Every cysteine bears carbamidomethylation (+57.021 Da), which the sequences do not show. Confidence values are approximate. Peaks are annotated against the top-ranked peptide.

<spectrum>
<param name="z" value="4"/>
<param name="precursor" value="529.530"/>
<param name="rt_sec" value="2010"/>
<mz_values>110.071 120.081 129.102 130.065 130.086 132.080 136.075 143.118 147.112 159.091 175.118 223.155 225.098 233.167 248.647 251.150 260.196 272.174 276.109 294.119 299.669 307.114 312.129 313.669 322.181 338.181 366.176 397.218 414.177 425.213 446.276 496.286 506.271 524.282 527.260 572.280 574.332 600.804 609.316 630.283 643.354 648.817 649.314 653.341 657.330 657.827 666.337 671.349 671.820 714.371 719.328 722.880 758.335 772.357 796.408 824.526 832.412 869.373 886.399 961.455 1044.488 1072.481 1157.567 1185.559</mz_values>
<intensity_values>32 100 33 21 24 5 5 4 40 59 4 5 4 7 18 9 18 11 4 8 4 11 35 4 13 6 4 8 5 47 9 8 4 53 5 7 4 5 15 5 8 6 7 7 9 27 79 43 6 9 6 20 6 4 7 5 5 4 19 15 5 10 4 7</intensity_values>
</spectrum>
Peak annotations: y1 147.11 | y2 260.20 | y3 446.28 | y4 574.33 | y9^2+ 609.32 | y10^2+ 666.34 | y11^2+ 722.88 | y12^2+ 796.41 | b3 312.13 | b4 425.21 | b5 524.28 | b6 671.35 | y1-18 129.10 | y1-17 130.09 | y9-17^2+ 600.80 | y10-18^2+ 657.33 | y10-17^2+ 657.83 | y11-17^2+ 714.37 | b3-18 294.12 | b5-18 506.27 | b6-18 653.34 | a4 397.22 | a5 496.29 | a6 643.35 | internal-HL-28 223.16 | internal-SH 225.10 | internal-HL 251.15 | internal-SHL 338.18 | immonium H 110.07 | immonium F 120.08 | immonium W 159.09
Likeliest peptide: SSHLVFINTREEQQWIK
Confidence in the match: almost certain
Chemical formula: C95H147N27O28; Calculated mass: 2114.0909 Da; Bond coverage: 10 of 16; Species: Homo sapiens

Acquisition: This sample is of Homo sapiens origin. Experimental condition: material: urine; clinical group: healthy; extract: protein fraction (ultrafiltration retentate, digested); fraction: fraction 7-9; method: LC-MS/MS, Q Exactive. Fragmentation mode: HCD.